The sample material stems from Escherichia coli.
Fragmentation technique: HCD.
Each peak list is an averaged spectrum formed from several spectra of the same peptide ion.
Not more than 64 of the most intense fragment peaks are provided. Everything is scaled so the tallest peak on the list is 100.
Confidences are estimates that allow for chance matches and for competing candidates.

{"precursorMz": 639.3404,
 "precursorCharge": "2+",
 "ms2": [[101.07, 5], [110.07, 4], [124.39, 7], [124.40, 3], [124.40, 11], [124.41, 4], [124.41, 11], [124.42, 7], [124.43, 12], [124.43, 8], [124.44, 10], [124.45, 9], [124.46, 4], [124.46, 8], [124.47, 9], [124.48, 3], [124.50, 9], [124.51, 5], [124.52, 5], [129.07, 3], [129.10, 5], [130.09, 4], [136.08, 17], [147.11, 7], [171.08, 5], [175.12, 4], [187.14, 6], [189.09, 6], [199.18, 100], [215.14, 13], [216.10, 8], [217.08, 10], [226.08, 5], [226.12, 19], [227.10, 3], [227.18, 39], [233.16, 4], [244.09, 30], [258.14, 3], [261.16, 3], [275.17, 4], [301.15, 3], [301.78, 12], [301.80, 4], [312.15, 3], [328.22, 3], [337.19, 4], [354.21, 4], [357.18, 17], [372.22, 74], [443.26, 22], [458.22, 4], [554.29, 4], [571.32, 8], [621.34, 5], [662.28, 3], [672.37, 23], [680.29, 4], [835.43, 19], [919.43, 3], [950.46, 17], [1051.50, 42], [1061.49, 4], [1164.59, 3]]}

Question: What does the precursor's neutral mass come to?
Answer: Applying (m/z − 1.00728) × 2 yields 1276.666 Da.

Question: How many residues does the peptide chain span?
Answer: Number of residues: 11.

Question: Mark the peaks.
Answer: 147.11 y1 +K | 275.17 y2 +Q | 372.22 y3 +P | 571.32 y5 +QA | 672.37 y6 +T | 950.46 y8 +DF[+15.9949] | 1051.50 y9 +T | 1164.59 y10 +L | 227.18 b2 +LL | 328.22 b3 +T | 129.10 y1-H2O | 130.09 y1-NH3 | 258.14 y2-NH3 | 354.21 y3-H2O | 554.29 y5-NH3 | 199.18 a2 | 187.14 internal-LT-CO | 189.09 internal-TD-CO | 215.14 internal-LT | 217.08 internal-TD | 226.12 internal-PQ | 301.15 internal-TQA | 101.07 Q immonium

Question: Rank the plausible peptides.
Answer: LLTDF[+15.9949]TQAPQK - 99%